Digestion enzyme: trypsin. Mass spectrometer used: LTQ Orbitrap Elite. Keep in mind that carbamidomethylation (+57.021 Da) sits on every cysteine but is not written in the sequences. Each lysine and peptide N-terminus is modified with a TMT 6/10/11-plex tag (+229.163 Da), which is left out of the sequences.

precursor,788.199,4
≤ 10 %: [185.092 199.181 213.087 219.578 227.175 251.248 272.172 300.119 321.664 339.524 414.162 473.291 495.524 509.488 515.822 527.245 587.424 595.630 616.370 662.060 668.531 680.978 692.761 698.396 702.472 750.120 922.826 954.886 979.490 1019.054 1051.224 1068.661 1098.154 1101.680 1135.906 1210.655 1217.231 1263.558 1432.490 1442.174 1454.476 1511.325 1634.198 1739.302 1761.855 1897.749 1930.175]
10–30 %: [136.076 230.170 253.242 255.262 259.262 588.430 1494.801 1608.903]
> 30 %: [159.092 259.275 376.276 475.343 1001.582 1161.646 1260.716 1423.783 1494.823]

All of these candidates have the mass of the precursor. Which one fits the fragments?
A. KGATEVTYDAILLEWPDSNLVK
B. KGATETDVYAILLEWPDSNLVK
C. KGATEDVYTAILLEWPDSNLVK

B. Totals of matched b and y ions: 9 for A, 11 for B and 9 for C.

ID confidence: 0.99
Fragment annotation:
- Imm-Y, 136.076
- Imm-W, 159.092
- PD-CO internal, 185.092
- IL-CO internal, 199.181
- PD internal, 213.087
- IL internal, 227.175
- intact tag, 230.170
- PDS internal, 300.119
- y1, 376.276
- PDSN internal, 414.162
- b5^2, 473.291
- y2, 475.343
- PDSNL internal, 527.245
- b1, 587.424
- y3, 588.430
- y4, 702.472
- y7, 1001.582
- b7, 1161.646
- b8, 1260.716
- b9, 1423.783
- b10, 1494.823